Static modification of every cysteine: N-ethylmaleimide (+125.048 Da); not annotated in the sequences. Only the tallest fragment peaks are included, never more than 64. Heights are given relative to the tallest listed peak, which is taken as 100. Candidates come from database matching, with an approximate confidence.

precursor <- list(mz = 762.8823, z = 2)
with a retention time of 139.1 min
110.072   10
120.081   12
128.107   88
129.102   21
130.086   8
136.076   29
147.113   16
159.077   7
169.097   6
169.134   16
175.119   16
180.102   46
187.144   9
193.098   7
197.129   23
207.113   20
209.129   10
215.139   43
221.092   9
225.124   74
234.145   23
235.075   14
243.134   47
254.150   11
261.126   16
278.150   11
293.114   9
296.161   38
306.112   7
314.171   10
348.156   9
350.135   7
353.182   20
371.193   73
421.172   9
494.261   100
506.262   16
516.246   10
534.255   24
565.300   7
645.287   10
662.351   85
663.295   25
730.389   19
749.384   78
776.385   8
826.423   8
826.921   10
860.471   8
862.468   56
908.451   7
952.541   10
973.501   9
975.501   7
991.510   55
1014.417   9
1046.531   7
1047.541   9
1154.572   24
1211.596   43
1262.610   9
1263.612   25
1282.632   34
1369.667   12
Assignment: [Acetyl]-LSAGYELSPAPYSK
Conf.: 80%
Competing matches: other (confidence 20%)
Assignments:
128.107,a1
129.102,y1-H2O
130.086,y1-NH3
136.076,imm Y
147.113,y1
159.077,internal SA
169.097,internal PA
193.098,internal GY-CO
215.139,a2
221.092,internal GY
225.124,b2-H2O
234.145,y2
243.134,b2
293.114,internal YE
296.161,b3-H2O
314.171,b3
348.156,internal PYS
350.135,internal GYE
353.182,b4-H2O
371.193,b4
421.172,internal AGYE
494.261,y4
506.262,a5
516.246,b5-H2O
534.255,b5
565.300,y5
645.287,b6-H2O
662.351,y6
663.295,b6
749.384,y7
776.385,b7
862.468,y8
973.501,y9-H2O
991.510,y9
1154.572,y10
1211.596,y11
1282.632,y12
1369.667,y13

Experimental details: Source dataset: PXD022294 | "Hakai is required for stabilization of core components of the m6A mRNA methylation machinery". Organism of origin: Drosophila melanogaster. Enzyme used for proteolysis: trypsin. Spectra were recorded on Q Exactive Plus using HCD fragmentation.